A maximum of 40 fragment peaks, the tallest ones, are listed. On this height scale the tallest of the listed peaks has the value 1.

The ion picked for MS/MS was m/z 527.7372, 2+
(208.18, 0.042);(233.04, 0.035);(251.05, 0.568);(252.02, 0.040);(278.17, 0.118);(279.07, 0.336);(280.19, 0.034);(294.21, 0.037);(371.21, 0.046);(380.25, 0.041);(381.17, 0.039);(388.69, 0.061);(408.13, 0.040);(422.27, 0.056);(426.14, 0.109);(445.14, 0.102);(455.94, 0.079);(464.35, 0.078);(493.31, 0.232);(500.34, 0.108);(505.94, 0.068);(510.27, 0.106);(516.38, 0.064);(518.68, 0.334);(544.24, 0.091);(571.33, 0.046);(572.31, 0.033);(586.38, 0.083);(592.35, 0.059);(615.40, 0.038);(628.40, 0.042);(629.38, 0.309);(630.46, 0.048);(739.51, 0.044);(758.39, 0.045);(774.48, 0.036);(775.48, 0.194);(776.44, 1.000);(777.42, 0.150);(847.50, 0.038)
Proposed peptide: DYFEEYGK[Label:2H(4)] (99%)
Formula: C49H59[2H]4N9O17; Theoretical neutral mass: 1053.4593 Da; Mass error: +0.5 ppm; Intensity explained: 64%; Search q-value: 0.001; Source protein: Heterogeneous nuclear ribonucleoproteins A2/B1 (HNRNPA2B1, P22626); Location: 130-137; Species: Homo sapiens; Observed mass: 1053.460 Da
Annotated peaks: 776.44: y6, 251.05: a2, 279.07: b2, 518.68: precursor-H2O++, 629.38: y5, 777.42: y6 isotope, 426.14: b3, 500.34: y4, 388.69: y6++, 630.46: y5 isotope, 371.21: y3, 758.39: y6-H2O, 208.18: y2, 408.13: b3-H2O

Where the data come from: Sample organism: Homo sapiens. Conditions of this sample: strain: Flp-In T-REx 293; material: cells; time: 3 h induction. Digestion was done with trypsin. The instrument was LTQ Orbitrap Elite. Expect fragment mass errors of up to 0.5 m/z.